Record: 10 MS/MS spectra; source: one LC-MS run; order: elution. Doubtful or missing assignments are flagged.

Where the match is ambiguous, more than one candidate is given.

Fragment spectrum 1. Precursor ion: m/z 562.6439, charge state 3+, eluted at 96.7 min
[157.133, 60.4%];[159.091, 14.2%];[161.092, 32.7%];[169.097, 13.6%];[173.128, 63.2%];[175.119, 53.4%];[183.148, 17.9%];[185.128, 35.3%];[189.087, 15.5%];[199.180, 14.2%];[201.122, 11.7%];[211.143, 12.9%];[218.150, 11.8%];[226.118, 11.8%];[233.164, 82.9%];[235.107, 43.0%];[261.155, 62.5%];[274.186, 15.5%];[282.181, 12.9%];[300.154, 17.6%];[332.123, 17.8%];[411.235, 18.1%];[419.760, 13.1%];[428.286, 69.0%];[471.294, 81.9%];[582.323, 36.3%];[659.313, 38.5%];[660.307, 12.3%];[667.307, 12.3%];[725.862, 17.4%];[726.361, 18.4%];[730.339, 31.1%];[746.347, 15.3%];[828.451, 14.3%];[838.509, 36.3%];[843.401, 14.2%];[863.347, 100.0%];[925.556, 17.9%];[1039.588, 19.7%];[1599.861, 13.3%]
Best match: LADFSINSPQGKPLAK
Conf.: 90%
Competing matches: none found
Modified residues: none | Chemical formula: C76H124N20O23 | Theoretical neutral mass: 1684.9148 Da | Precursor error: -2.9 ppm
Labelled peaks: 428.286 y4; 157.133 a2; 838.509 y8; 185.128 b2; 1039.588 y10; 411.235 internal PQGK; 925.556 y9; 300.154 b3; 419.760 y8^2; 282.181 internal PLA; 218.150 y2; 201.122 y2-17

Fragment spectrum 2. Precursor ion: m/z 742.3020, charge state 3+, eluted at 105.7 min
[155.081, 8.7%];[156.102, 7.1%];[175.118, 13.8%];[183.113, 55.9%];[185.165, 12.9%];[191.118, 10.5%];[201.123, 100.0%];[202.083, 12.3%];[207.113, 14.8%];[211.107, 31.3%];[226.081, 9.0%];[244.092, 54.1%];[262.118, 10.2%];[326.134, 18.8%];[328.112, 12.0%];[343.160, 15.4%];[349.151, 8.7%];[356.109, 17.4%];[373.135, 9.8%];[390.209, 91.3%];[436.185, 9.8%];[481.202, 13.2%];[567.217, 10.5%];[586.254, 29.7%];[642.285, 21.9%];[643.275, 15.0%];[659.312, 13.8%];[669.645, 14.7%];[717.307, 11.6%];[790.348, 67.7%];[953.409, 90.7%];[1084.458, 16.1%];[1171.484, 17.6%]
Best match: no peptide assigned

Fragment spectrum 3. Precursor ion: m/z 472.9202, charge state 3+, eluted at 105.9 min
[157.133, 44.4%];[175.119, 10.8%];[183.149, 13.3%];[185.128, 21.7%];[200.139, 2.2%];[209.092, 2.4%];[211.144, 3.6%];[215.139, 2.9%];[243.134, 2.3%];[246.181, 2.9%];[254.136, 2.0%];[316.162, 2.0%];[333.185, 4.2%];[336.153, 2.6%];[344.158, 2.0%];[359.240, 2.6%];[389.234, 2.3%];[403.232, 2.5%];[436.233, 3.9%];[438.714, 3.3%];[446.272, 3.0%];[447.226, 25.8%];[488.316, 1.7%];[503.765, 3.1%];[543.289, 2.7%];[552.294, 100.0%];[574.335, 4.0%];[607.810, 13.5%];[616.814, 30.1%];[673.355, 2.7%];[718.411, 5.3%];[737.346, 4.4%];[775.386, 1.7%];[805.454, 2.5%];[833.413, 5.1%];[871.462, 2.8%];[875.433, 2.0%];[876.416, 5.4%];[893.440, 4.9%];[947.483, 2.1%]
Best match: not identified

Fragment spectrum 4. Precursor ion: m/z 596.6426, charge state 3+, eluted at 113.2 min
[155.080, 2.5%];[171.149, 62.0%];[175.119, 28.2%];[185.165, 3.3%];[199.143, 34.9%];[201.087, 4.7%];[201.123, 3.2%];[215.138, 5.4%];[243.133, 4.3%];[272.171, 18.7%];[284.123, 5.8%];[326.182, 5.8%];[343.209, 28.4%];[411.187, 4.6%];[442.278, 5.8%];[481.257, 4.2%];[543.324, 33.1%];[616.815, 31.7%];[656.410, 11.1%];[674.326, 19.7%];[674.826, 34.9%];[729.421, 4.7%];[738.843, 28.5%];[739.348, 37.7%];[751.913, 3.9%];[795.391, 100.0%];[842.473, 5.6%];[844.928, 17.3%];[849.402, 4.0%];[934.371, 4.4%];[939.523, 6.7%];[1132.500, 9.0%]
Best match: unknown

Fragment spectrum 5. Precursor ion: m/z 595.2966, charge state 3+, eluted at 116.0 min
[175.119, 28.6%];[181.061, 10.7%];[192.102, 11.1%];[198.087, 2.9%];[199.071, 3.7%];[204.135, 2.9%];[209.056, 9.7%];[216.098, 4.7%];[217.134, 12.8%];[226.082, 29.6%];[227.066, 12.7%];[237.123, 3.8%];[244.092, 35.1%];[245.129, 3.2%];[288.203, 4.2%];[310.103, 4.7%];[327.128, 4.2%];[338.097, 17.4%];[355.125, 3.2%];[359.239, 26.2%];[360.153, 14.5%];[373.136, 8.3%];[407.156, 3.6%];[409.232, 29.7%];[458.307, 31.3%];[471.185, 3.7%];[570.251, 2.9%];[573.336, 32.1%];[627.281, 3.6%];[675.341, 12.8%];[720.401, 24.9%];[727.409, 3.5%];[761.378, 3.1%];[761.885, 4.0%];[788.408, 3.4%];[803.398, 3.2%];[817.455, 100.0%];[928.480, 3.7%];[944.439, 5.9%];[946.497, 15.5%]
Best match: not identified
A peptide near this m/z would explain some peaks: ENEPFDVALR, charge 2, m/z 595.30; its peaks: 175.119 y1; 244.092 b2; 288.203 y2; 359.239 y3; 373.136 b3; 458.307 y4; 573.336 y5; 720.401 y6; 817.455 y7; 946.497 y8

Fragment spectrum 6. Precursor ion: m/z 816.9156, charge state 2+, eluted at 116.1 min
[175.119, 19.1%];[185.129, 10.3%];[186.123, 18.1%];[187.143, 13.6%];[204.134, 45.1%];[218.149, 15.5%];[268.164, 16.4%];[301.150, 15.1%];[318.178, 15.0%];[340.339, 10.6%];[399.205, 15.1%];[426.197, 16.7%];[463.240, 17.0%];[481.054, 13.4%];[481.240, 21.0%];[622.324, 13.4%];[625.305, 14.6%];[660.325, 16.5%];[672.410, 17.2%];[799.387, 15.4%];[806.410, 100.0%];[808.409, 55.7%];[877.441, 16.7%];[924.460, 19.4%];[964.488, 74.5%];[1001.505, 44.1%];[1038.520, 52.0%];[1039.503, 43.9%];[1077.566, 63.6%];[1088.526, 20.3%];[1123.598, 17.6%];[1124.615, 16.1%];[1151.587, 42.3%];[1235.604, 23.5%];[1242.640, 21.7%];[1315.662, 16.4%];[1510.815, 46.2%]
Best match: no peptide assigned

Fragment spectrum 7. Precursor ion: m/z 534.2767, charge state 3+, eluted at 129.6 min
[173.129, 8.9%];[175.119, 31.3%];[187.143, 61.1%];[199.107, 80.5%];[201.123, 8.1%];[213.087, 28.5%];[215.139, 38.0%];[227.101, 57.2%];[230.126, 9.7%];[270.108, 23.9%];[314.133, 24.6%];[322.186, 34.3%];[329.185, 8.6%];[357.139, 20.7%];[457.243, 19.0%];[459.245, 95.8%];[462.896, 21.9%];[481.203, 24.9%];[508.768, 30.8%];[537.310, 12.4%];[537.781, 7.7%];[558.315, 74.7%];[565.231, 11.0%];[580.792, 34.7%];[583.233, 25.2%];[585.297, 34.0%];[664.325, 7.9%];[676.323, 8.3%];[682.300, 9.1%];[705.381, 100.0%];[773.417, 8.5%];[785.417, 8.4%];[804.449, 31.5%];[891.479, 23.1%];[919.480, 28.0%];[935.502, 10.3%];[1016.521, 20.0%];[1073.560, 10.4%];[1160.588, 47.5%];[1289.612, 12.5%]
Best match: unassigned

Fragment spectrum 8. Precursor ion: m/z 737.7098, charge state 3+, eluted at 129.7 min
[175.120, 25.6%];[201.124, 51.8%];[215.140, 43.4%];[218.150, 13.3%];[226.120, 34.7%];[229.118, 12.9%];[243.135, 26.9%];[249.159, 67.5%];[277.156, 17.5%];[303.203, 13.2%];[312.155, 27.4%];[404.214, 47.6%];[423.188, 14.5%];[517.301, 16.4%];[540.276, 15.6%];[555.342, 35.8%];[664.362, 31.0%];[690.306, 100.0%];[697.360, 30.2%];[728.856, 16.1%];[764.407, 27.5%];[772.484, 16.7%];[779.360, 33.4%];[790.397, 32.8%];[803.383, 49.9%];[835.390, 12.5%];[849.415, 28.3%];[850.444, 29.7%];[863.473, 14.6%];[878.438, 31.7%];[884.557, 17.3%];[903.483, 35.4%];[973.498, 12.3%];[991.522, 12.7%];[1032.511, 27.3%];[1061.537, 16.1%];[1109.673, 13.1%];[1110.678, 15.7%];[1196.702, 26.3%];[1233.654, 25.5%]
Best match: no reliable match

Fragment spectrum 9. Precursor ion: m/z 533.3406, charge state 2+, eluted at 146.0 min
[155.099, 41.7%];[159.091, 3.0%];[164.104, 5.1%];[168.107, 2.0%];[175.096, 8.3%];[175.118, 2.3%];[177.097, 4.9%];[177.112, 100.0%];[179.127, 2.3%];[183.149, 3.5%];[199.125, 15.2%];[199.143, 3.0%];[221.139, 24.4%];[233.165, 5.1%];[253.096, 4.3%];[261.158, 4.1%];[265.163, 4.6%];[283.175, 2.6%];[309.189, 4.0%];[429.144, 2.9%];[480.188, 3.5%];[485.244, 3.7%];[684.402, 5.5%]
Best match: no peptide assigned

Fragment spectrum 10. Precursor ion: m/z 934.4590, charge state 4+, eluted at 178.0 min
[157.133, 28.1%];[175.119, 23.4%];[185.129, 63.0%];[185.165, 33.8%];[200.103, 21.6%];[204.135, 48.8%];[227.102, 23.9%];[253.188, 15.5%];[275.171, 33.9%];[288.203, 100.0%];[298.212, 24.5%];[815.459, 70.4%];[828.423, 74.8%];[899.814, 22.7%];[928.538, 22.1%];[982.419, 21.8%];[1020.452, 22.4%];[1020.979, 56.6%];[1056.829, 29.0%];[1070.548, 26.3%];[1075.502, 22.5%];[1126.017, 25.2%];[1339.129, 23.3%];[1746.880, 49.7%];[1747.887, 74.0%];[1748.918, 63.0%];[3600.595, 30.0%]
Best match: no confident match

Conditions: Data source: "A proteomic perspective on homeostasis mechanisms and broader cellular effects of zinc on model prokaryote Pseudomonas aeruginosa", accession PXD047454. organism=Pseudomonas aeruginosa PAO1. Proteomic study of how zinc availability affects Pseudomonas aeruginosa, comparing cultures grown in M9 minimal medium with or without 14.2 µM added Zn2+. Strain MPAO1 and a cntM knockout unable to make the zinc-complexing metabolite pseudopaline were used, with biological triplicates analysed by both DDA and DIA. Cell pellets lysed in HEPES/SDS, benzonase, DTT/iodoacetamide, magnetic bead (SP3-like) clean-up, trypsin digestion; C18 nanoLC 240-min gradient on Q Exactive, DDA top10 and DIA 24 m/z windows. The sample: material: cells; medium: M9 minimal medium; time: 16 h (mid-log phase). Proteolytic enzyme: trypsin. Instrument: Q Exactive.